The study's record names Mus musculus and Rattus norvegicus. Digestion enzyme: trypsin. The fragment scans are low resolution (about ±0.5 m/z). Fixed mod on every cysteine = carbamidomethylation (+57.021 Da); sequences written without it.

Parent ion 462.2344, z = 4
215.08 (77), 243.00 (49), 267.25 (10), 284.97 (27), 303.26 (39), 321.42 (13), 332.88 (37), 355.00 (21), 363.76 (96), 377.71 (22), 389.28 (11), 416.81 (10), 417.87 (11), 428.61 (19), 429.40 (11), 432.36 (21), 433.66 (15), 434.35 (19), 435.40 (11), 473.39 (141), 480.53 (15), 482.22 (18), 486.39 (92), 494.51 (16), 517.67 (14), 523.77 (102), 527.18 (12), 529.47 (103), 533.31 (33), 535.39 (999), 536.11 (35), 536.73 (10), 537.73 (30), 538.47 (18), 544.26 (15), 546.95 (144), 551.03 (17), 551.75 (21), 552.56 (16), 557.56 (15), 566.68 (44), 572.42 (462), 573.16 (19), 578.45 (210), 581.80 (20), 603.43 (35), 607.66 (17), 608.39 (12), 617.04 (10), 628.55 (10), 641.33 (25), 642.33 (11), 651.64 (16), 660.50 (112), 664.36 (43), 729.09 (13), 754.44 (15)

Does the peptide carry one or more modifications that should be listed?
Yes, the peptide bears formylation on T8.

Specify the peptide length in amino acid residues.
Length: 15 residues.

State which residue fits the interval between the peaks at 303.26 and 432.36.
The separation is 129.10, consistent with glutamate (E) at residue mass 129.04.

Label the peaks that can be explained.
{"y2 +KR": 303.26, "y3 +E": 432.36, "y4 +T": 533.31, "y5 +M": 664.36, "y5++": 332.88, "y9++": 546.95, "y10++ +I": 603.43, "y11++ +N": 660.50, "y12+++ +H": 486.39, "y14+++ +EF": 578.45, "b5": 641.33, "b6++ +I": 377.71, "b9++ +ET[Formyl]G": 535.39, "y8-H2O++": 473.39, "y14-H2O+++": 572.42, "a2": 215.08, "b5 iso1": 642.33}

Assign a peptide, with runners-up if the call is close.
LEFHNIET[Formyl]GIMTEKR (fairly high, 90%)

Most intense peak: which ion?
That's b9++ at m/z 535.39, in other words the first 9 residues (LEFHNIETG), charge 2+.

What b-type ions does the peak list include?
b5, b6 and b9.